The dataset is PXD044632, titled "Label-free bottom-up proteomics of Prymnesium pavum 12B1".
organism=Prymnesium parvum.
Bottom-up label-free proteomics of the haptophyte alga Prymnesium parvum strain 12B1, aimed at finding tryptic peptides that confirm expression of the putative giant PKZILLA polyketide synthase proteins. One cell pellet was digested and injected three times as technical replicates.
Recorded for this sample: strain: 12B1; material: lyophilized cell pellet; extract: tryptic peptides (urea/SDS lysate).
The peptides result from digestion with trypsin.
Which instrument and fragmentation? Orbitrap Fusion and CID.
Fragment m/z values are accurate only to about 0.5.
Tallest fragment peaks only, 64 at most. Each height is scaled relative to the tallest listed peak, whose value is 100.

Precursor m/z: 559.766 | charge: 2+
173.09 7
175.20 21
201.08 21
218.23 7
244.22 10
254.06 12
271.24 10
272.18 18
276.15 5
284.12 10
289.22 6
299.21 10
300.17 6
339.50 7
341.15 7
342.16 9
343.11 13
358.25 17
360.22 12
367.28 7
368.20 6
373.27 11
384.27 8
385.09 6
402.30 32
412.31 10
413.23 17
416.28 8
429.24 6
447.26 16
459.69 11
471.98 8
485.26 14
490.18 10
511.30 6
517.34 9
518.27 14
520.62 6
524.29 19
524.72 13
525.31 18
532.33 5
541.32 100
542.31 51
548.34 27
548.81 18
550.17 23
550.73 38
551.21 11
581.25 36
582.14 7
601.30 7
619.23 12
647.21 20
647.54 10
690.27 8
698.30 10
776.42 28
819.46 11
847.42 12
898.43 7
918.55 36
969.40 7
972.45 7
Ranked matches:
1. AEAAEEASAAAK	near certain
Modifications: none
Calculated monoisotopic mass: 1117.5251 Da
Explained intensity: 36%
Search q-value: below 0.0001
Protein match: Uncharacterized protein (AB1Y20_006950, A0AB34J362)
Protein positions: 303-314
Annotated peaks:
173.09: a2
201.08: b2
218.23: y2
244.22: a3
254.06: b3-H2O
271.24: y3-H2O
272.18: b3 or y3-NH3
289.22: y3
342.16: y4-H2O
343.11: b4
360.22: y4
429.24: y5-H2O
447.26: y5
459.69: y10^2
518.27: y6
524.29: y11^2
550.73: precursor-H2O^2
601.30: b6
647.21: y7
776.42: y8
847.42: y9
918.55: y10
972.45: b11